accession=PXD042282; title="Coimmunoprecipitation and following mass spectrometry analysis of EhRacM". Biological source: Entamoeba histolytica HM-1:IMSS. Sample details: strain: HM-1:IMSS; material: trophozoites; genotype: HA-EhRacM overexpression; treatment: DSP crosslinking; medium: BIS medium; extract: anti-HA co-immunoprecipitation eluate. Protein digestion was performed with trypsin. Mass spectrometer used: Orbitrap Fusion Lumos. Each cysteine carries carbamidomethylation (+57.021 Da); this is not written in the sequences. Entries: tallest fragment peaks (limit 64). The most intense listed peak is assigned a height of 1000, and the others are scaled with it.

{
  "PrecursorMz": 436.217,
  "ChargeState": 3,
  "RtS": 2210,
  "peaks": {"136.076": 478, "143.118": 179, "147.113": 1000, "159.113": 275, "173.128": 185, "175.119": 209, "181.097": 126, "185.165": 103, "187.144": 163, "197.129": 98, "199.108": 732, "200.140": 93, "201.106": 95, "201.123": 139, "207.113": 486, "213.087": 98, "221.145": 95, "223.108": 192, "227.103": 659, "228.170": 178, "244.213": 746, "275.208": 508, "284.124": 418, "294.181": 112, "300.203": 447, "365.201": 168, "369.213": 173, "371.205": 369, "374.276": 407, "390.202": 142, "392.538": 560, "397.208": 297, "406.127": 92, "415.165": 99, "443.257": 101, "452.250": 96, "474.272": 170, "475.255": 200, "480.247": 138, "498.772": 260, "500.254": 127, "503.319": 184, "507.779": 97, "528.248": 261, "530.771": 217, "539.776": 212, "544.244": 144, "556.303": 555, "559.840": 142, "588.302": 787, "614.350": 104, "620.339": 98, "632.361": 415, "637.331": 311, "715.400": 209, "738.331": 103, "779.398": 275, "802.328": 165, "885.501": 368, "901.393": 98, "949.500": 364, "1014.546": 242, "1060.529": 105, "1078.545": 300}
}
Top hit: MPEGLM(+15.99)EEVKK
Estimated probability: 0.99
Could also be: nothing close
PTMs: oxidation on M6; Chemical formula: C55H95N13O19S2; Matched intensity: 52%; Bond coverage: 10 of 10; Order not shown by the fragments: none
Fragment ions: y1 147.11; y10++ 588.30; y10+++ 392.54; y10-CH4SO++ 556.30; y2 275.21; int. PEG 284.12; y5 632.36; y3 374.28; y8-CH4SO 885.50; y8 949.50; y9 1078.55; int. PEGL 397.21; y6 779.40; b5 528.25; y9-CH4SO 1014.55; y9-H2O++ 530.77; y9++ 539.78; y6-CH4SO 715.40; y8++ 475.26; y4 503.32; int. PEGLM(+15.99) 544.24; y6++ 390.20; a5 500.25; y9-H2O 1060.53; y5-H2O 614.35; y8-CH4SO++ 443.26; b4 415.17; y9-CH4SO++ 507.78; a2 201.11; int. M(+15.99)EE 406.13